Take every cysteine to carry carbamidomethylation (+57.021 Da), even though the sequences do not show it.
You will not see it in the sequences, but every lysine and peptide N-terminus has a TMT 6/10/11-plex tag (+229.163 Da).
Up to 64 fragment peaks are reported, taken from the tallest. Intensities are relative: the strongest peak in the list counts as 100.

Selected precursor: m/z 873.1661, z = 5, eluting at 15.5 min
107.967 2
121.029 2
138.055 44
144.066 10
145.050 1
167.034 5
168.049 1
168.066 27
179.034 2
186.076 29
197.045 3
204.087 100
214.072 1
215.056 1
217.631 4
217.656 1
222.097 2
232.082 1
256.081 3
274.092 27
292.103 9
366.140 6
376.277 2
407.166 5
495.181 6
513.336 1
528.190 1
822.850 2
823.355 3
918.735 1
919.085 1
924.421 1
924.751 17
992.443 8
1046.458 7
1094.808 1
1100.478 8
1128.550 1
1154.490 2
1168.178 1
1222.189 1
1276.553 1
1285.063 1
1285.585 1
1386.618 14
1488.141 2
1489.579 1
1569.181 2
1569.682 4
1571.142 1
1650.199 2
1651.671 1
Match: VEN(HexNAc5Hex3NeuAc1)HTDCHCSTCYYHK
Certainty: 0.90
Theoretical neutral mass: 4360.7857 Da
Matched intensity: 85%
Species: Rattus norvegicus
Measured neutral mass: 4360.794 Da
Stretches of unproven order: V1-D6, C7-Y14
Peak assignments: y(1) (376.277), y(2) (513.336), y(10)²⁺ (822.850), oxonium HexNAc fragment (138.055), oxonium HexNAc fragment (144.066), oxonium HexNAc-2H2O (168.066), oxonium HexNAc-H2O (186.076), oxonium HexNAc (204.087), oxonium NeuAc-H2O (274.092), oxonium NeuAc (292.103), oxonium HexHexNAc (366.140), oxonium Hex2HexNAc (528.190), Y1³⁺ (924.751), Y2³⁺ (992.443), Y3³⁺ (1046.458), Y4³⁺ (1100.478), Y5³⁺ (1154.490), Y0²⁺ (1285.063), Y1²⁺ (1386.618), Y2²⁺ (1488.141), Y3²⁺ (1569.181), Y4²⁺ (1650.199), y(10)²⁺ M+1 (823.355), Y3²⁺ M+1 (1569.682)

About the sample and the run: Biological source: Rattus norvegicus. The study asks how gonadotropin-releasing hormone (GnRH) stimulation changes protein abundance and protein phosphorylation in the rat adenohypophysis, in relation to FSH synthesis and secretion. Male rats received a GnRH analog (gonadorelin) or served as negative controls, three pooled replicates per group. Samples were TMT-labelled, combined, fractionated by high-pH HPLC and analysed for the proteome and an IMAC-enriched phosphoproteome. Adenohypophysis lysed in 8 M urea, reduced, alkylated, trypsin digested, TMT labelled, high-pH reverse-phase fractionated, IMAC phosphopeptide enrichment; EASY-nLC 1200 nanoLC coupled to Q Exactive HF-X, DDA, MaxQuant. Recorded for this sample: material: adenohypophysis; multiplexed conditions: negative control and GnRH (gonadorelin) treated. Cleaved with trypsin. Fragmentation technique: HCD.